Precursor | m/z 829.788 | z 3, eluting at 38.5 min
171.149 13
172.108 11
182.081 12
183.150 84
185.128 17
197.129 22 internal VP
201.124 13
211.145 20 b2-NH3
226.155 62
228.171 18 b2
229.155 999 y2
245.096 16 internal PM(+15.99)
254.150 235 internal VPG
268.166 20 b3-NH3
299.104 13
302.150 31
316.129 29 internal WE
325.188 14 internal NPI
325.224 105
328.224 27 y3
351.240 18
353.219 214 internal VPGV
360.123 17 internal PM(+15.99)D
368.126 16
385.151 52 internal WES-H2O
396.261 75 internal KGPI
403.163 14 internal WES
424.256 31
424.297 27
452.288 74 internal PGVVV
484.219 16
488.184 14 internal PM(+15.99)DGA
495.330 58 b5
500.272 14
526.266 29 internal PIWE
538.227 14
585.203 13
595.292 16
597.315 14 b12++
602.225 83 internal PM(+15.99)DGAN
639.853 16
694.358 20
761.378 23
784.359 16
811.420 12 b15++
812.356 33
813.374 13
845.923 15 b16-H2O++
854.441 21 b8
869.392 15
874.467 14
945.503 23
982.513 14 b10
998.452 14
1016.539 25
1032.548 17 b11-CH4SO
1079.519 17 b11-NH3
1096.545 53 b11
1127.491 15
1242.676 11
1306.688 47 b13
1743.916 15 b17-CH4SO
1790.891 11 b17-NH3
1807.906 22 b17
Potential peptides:
1) VKGPIPM(+15.99)DGANPIWESVPGVVVPL: probable, 90%
Share of listed intensity explained: 75%
Backbone bonds with an ion: 11 of 23
Source protein: Putative Nitrite oxidoreductase, membrane subunit (NITMOv2_3624, A0A0K2GGE5)
Organism: Nitrospira moscoviensis
Termini: one end was not made by the enzyme

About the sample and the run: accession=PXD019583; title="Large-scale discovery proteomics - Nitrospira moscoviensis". The sample analysed here came from Nitrospira moscoviensis. Sample details: strain: M-1; genome: NZ_CP011801.1; material: cells; medium: NOB mineral salts medium with nitrite; setting: membrane bioreactor, steady state; extract: membrane protein fraction (DDM solubilised). The proteins had been digested by chymotrypsin. Spectrometer: Q Exactive.